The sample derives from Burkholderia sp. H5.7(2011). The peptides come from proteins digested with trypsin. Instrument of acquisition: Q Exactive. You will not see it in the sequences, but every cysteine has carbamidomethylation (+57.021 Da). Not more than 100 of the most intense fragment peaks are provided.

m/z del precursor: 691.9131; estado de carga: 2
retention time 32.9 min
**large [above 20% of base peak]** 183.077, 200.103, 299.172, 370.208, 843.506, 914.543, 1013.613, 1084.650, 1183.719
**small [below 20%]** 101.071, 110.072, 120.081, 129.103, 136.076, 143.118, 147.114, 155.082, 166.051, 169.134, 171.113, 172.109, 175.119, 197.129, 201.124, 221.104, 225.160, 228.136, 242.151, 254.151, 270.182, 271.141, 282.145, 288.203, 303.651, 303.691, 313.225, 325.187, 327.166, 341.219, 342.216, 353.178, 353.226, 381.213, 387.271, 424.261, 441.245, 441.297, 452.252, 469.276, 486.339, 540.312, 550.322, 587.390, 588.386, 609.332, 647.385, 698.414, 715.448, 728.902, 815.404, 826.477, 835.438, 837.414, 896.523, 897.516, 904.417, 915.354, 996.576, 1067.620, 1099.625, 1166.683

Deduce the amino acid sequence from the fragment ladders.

From precursor m/z 691.9131 and charge 2+, the neutral mass comes to 1381.812 Da.

The y ions, taken from the C-terminus, build up from water plus a proton (19.018):
y1 175.119: +156.101 = R
y2 288.203: +113.084 = L/I
y3 387.271: +99.068 = V
y4 486.339: +99.068 = V
y5 587.390: +101.051 = T
y6 715.448: +128.058 = Q
y7 843.506: +128.058 = Q
y8 914.543: +71.037 = A
y9 1013.613: +99.070 = V
y10 1084.650: +71.037 = A
y11 1183.719: +99.069 = V
End of the y ladder to MH+: 199.10 = a mass that would fit A + Q

Series: b; read from: N-terminus; start: a proton (1.007):
b2 200.103: +199.096 = a mass that would fit A + Q
b3 299.172: +99.069 = V
b4 370.208: +71.036 = A
b5 469.276: +99.068 = V
b6 540.312: +71.036 = A

From these steps alone: {199.096}VAVAQQTVVLR. Leu and Ile weigh the same, so both are written L.

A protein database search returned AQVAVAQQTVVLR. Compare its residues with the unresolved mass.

AQ accounts for the 199.096 gap (calc. 199.096).
Total: 1381.804 Da calculated, 1381.812 Da from the precursor.

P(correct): 99%
Fragment matches:
101.071 → Q immonium
143.118 → internal VA-CO
171.113 → internal VA
172.109 → a_2
175.119 → y_1
183.077 → b_2-NH3
200.103 → b_2
201.124 → internal TV
228.136 → internal QV
242.151 → internal AVA
270.182 → internal VAV
282.145 → b_3-NH3
288.203 → y_2
299.172 → b_3
341.219 → internal VAVA
342.216 → a_4
353.178 → b_4-NH3
370.208 → b_4
387.271 → y_3
452.252 → b_5-NH3
469.276 → b_5
486.339 → y_4
540.312 → b_6
587.390 → y_5
647.385 → y_12-H2O++
698.414 → y_6-NH3
715.448 → y_6
826.477 → y_7-NH3
843.506 → y_7
897.516 → y_8-NH3
914.543 → y_8
996.576 → y_9-NH3
1013.613 → y_9
1067.620 → y_10-NH3
1084.650 → y_10
1166.683 → y_11-NH3
1183.719 → y_11